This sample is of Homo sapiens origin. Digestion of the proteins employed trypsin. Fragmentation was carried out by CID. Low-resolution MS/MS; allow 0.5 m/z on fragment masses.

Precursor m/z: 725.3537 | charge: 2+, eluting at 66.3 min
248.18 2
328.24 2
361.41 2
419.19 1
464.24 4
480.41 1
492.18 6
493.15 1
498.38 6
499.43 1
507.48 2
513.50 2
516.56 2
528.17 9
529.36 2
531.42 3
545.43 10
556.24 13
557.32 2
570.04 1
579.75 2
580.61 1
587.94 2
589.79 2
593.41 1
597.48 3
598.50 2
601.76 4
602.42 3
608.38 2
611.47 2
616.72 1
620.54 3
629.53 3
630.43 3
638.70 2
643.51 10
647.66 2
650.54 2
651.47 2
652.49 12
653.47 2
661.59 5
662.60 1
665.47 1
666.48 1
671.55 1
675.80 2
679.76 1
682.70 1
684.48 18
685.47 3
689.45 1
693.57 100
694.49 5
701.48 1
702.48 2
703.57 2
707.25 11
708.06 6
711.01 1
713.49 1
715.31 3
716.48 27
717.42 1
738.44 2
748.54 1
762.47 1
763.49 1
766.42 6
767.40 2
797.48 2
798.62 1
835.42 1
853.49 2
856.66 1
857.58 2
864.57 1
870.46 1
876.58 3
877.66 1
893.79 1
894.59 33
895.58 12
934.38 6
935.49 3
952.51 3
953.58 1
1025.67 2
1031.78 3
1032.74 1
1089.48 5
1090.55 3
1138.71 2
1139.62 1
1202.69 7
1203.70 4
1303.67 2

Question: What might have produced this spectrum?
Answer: [-17.0265]-QC[+57.0215]M[+15.9949]HPLSVHLTK
Match confidence: confident, 99%

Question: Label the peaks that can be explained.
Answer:
894.59	y(8)
716.48	p-H2O(2+)
684.48	y(6)
556.24	b(4)
895.58	y(8) iso1
652.49	b(11)(2+)
545.43	b(9)(2+)
643.51	b(11)-H2O(2+)
528.17	a(4)
1202.69	b(10)
934.38	b(8)-H2O
766.42	b(6)
498.38	y(4)
1089.48	b(9)
1203.70	b(10) iso1
685.47	y(6) iso1
597.48	y(5)
952.51	b(8)
1090.55	b(9) iso1
1031.78	y(9)
876.58	y(8)-H2O
516.56	y(9)(2+)
557.32	b(4) iso1
361.41	y(3)
797.48	y(7)
853.49	b(7)
767.40	b(6) iso1
877.66	y(8)-H2O iso1
1032.74	y(9) iso1
499.43	y(4) iso1
953.58	b(8) iso1
798.62	y(7) iso1

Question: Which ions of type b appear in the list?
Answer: b4, b6, b7, b8, b9, b10 and b11.

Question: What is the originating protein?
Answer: Latent-transforming growth factor beta-binding protein 1 (LTBP1, Q14766), residues 688 to 699.

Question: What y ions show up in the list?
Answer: y3, y4, y5, y6, y7, y8 and y9.

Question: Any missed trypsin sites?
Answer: None were missed.